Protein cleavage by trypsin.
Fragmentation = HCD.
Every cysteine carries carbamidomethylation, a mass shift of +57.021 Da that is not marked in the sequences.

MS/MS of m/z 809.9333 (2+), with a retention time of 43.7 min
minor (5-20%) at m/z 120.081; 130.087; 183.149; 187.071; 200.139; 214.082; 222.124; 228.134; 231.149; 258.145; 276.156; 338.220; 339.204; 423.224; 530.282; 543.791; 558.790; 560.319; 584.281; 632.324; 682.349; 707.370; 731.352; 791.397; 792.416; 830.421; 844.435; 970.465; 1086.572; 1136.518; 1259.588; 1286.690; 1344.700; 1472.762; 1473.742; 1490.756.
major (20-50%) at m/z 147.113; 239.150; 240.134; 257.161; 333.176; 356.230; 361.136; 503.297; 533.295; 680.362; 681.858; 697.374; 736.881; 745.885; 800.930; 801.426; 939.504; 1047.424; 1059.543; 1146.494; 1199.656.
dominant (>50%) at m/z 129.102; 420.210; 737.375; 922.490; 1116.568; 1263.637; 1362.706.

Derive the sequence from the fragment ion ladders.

The precursor ion (m/z 809.9333, charge 2+) has a neutral mass of 1617.852 Da.

The y ladder begins at 19.018 (water plus a proton) and is read from the C-terminus:
y1 147.113: +128.095 = K
y2 276.156: +129.043 = E
y3 333.176: +57.020 = G
y4 420.210: +87.034 = S
y5 533.295: +113.085 = L/I
y6 680.362: +147.067 = F
y8 922.490: +242.128 = possibly E + L/I, or K + N
y9 1059.543: +137.053 = H
y10 1116.568: +57.025 = G
y11 1263.637: +147.069 = F
y12 1362.706: +99.069 = V
y13 1490.756: +128.050 = Q
Remaining mass between the last y ion and MH+: 128.10 = K

b-ion series, N-terminus onward, starting at 1.007 (a proton):
b2 257.161: +256.154 = possibly K + Q
b3 356.230: +99.069 = V
b4 503.297: +147.067 = F
b5 560.319: +57.022 = G
b6 697.374: +137.055 = H
b8 939.504: +242.130 = possibly E + L/I, or K + N
b9 1086.572: +147.068 = F
b10 1199.656: +113.084 = L/I
b11 1286.690: +87.034 = S
b(n) 1472.762: +186.072 = possibly W, or A + D, or E + G
Difference between MH+ less water and the last b ion: 128.09 = K

The steps fix KQVFGH{242.130}FLSGEK, where a mass stands for residues that they leave open. Leu and Ile weigh the same, so both are written L.

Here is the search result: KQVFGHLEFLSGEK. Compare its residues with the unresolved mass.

- LE: calculated 242.127, observed 242.130
The whole peptide comes to 1617.851 Da, against 1617.852 measured.

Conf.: very strong
Ion assignments:
m/z 147.113: y1
m/z 276.156: y2
m/z 333.176: y3
m/z 420.210: y4
m/z 533.295: y5
m/z 680.362: y6
m/z 922.490: y8
m/z 1059.543: y9
m/z 530.282: y9²⁺
m/z 1116.568: y10
m/z 558.790: y10²⁺
m/z 1263.637: y11
m/z 632.324: y11²⁺
m/z 1362.706: y12
m/z 681.858: y12²⁺
m/z 1490.756: y13
m/z 745.885: y13²⁺
m/z 257.161: b2
m/z 356.230: b3
m/z 503.297: b4
m/z 560.319: b5
m/z 697.374: b6
m/z 939.504: b8
m/z 1086.572: b9
m/z 543.791: b9²⁺
m/z 1199.656: b10
m/z 1286.690: b11
m/z 1472.762: b13
m/z 736.881: b13²⁺
m/z 129.102: y1-H2O
m/z 130.087: y1-NH3
m/z 258.145: y2-H2O
m/z 791.397: y7-H2O
m/z 1344.700: y12-H2O
m/z 1473.742: y13-NH3
m/z 737.375: y13-NH3²⁺
m/z 239.150: b2-H2O
m/z 240.134: b2-NH3
m/z 338.220: b3-H2O
m/z 339.204: b3-NH3
m/z 800.930: precursor-H2O²⁺
m/z 801.426: precursor-NH3²⁺
m/z 187.071: int(GE)
m/z 200.139: int(QV-CO)
m/z 228.134: int(QV)
m/z 120.081: imm F